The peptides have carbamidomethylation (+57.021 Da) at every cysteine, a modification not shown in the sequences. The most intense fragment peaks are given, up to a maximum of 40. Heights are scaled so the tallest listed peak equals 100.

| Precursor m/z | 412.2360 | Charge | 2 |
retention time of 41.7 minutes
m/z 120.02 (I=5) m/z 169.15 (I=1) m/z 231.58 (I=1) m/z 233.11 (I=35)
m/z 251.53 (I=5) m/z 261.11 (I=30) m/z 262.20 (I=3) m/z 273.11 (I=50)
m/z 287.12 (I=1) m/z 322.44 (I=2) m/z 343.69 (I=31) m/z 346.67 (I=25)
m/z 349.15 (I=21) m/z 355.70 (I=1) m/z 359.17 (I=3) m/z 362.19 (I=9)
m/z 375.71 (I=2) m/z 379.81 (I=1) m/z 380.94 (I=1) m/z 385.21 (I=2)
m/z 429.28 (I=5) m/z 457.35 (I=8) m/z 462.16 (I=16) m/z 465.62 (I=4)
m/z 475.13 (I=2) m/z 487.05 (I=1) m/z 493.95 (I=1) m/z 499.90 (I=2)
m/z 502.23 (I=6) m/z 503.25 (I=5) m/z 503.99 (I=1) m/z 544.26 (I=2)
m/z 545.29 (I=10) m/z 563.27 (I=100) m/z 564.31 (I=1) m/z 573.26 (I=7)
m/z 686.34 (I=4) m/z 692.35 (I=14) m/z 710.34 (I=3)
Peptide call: LFTISSR
P(correct): 0.50
Alternatives: IFTISSR, 0.50
Observed mass: 822.457 Da
Ions assigned (first sequence): y3 = 349.15, y4 = 462.16, y5 = 563.27, y6 = 710.34, b2 = 261.11, b3 = 362.19, b4 = 475.13, y5-H2O = 545.29, y5-H2O++ = 273.11, y6-H2O = 692.35, y6-H2O++ = 346.67, b4-H2O = 457.35, b5-H2O = 544.26, a2 = 233.11, immonium F = 120.02, y5 isotope = 564.31

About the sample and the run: The study's record names Mus musculus and Rattus norvegicus. Conditions of this sample: material: brain membrane fraction; treatment: affinity purification with anti-NRX1-3; method: Orbitrap Elite, CID top10. Proteolysis: trypsin. Acquired with CID fragmentation. Expect fragment mass errors of up to 0.5 m/z.